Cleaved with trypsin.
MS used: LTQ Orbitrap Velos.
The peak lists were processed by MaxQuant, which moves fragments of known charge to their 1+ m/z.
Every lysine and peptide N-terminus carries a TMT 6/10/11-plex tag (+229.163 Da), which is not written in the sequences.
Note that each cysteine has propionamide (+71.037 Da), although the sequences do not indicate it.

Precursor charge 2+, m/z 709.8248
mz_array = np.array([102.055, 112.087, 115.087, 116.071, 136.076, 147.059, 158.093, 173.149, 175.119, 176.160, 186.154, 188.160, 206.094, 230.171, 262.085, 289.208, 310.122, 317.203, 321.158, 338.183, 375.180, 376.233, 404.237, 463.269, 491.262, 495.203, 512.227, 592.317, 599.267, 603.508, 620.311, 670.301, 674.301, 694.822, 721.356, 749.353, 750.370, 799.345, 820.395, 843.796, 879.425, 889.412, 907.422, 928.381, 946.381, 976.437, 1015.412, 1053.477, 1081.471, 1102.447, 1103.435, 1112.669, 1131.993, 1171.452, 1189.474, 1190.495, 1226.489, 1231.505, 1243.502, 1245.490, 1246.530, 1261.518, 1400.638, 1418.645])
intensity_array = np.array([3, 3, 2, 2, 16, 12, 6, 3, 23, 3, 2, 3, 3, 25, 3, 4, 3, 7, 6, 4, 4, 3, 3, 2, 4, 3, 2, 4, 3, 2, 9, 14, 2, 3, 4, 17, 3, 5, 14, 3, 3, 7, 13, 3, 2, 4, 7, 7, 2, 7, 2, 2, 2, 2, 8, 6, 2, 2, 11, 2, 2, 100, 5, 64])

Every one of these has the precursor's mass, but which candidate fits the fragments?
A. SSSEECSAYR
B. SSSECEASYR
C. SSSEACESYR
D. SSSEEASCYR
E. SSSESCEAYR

Candidate D. Per candidate, the matched b and y ions number 13 for A, 11 for B, 11 for C, 17 for D and 11 for E.

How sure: 99%
Labelled peaks: {"prec+": 1418.645, "cleaved tag": 230.171, "y1+": 175.119, "b5+": 749.353, "Imm-Y": 136.076, "y5+": 670.301, "b6+": 820.395, "b7+": 907.422, "b4+": 620.311, "b1+": 317.203, "y8+": 1015.412, "y9+": 1102.447, "a8+": 1053.477, "b7-H2O+": 889.412, "y1-NH3+": 158.093, "y2-NH3+": 321.158, "y6+": 799.345, "a5+": 721.356, "a4+": 592.317, "y2+": 338.183, "b3+": 491.262, "a1+": 289.208, "b2+": 404.237, "y7+": 928.381, "y4+": 599.267, "a7+": 879.425, "Imm-R-NH3": 112.087, "y3-NH3+": 495.203, "Imm-E": 102.055, "a2+": 376.233, "y3+": 512.227, "a3+": 463.269, "b8+": 1081.471}